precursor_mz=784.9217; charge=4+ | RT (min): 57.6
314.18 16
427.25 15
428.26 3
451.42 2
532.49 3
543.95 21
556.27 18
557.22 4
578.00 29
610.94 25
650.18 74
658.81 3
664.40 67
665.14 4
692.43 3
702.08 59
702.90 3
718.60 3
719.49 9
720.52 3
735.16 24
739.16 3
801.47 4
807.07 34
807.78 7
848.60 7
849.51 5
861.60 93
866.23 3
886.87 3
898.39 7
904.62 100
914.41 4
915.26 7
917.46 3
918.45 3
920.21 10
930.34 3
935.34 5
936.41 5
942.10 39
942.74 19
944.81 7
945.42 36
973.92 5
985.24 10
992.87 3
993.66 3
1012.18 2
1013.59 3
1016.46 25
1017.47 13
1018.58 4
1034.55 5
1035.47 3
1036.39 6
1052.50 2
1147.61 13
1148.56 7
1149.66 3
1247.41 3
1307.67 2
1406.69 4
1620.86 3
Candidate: [Acetyl]-AAELEYESVLC[Carbamidomethyl]VK[iTRAQ8plex]PDVSVYRIPPR
ID confidence: 99%
Runners-up: none
Mods: acetylation on the N-terminus, carbamidomethylation on C11 and an iTRAQ 8-plex tag on K13 | Precursor mass error: -0.1 ppm | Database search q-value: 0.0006 | Protein match: Adaptin ear-binding coat-associated protein 1 (Necap1, P69682) | Position in protein: 2-25
Fragment matches:
  801.47 y6
  543.95 y9^2
  650.18 y11^2
  866.23 y12^2
  578.00 y12^3
  610.94 y13^3
  664.40 y14^3
  702.08 y15^3
  735.16 y16^3
  807.07 y18^3
  861.60 y19^3
  904.62 y20^3
  942.10 y21^3
  985.24 y22^3
  314.18 b3
  427.25 b4
  556.27 b5
  719.49 b6
  935.34 b8
  1034.55 b9
  1147.61 b10
  1307.67 b11
  1406.69 b12
  920.21 b13^2
  917.46 b8-18
  1016.46 b9-18
  428.26 b4 iso1
  557.22 b5 iso1
  720.52 b6 iso1
  1017.47 b9-18 iso1
  1035.47 b9 iso1
  1148.56 b10 iso1

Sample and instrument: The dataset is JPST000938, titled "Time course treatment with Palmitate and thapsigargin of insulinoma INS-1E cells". Source organism: Rattus rattus. The sample: material: INS-1E insulinoma cells; strain: INS-1E. The protease here was trypsin. Acquisition: CID on LTQ Orbitrap Velos. Fragments were measured at unit resolution, so match them within 0.5 m/z.